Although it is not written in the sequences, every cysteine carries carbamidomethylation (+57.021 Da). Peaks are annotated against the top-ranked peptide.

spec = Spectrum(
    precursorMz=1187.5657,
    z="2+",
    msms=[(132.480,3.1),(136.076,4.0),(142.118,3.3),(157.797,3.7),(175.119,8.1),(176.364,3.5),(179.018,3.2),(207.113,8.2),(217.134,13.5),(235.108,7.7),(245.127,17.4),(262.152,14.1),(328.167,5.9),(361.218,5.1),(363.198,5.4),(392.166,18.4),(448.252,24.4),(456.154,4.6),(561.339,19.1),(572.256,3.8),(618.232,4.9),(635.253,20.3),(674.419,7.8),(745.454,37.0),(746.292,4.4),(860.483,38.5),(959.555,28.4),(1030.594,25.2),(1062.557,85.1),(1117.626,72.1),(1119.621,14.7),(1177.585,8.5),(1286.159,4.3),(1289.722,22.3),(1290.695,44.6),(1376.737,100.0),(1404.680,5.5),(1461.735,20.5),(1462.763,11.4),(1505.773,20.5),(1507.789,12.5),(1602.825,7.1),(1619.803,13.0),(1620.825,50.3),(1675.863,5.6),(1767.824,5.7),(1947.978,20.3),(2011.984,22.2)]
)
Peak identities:
136.076: imm. Y
175.119: y1
207.113: a2
235.108: b2
245.127: y2-NH3
262.152: y2
361.218: y3
392.166: internal-PFM[Oxidation]
448.252: y4
561.339: y5
635.253: internal-PFM[Oxidation]NE
674.419: y6
745.454: y7
860.483: y8
959.555: y9
1030.594: y10
1117.626: y11
1289.722: y13
1376.737: y14
1505.773: y15
1602.825: y16-NH3
1619.803: y16
Best candidate: AYEPFM[Oxidation]NESTASAVDALLSVSR [almost certain]
PTMs: oxidation on M6
Precursor mass error: +0.4 ppm
Explained intensity: 58%
Backbone bonds with an ion: 16 of 21
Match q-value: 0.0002
Organism: Trichoplusia ni
Residues the ladder does not order: A1-Y2, E3-M6, T10-A11

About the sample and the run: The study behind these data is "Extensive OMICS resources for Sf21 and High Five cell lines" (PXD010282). Species in the dataset: Spodoptera frugiperda and Trichoplusia ni. Recorded for this sample: strain: High Five; material: cells; extract: tryptic peptides, high pH reversed-phase prefractionated; method: MaxQuant Andromeda peak list, HCD FTMS. Protein cleavage by trypsin. Fragments with a clear isotope pattern were recalculated as singly charged ions.